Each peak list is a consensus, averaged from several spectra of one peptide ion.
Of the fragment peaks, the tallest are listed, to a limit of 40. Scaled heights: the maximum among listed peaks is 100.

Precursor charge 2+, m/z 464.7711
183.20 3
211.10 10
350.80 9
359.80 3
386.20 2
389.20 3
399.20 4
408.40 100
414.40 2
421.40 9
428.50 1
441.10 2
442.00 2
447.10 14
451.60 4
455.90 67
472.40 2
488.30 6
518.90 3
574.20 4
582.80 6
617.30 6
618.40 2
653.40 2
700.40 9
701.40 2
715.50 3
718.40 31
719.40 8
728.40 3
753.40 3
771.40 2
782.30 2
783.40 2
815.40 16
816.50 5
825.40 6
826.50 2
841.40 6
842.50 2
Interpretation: LPTEVLEK
ID confidence: 99%
Formula: C42H73N9O14 | Cleavages seen: 7 of 7 | Protein match: Heat shock protein homolog pss1 (pss1, O59838) | Location: 551-558 | Organism: Schizosaccharomyces pombe
Marked peaks:
- y_7++, 408.40
- precursor-H2O++, 455.90
- y_6, 718.40
- y_7, 815.40
- b_2, 211.10
- y_6-H2O++, 350.80
- y_6-H2O, 700.40
- y_6 isotope, 719.40
- y_5, 617.30
- y_4, 488.30
- y_7 isotope, 816.50
- y_6++, 359.80
- y_3, 389.20
- a_2, 183.20
- b_7, 782.30
- b_6, 653.40
- y_5 isotope, 618.40

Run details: The sample under study is from Schizosaccharomyces pombe. Frag. method: CID. The fragment scans are low resolution (about ±0.5 m/z).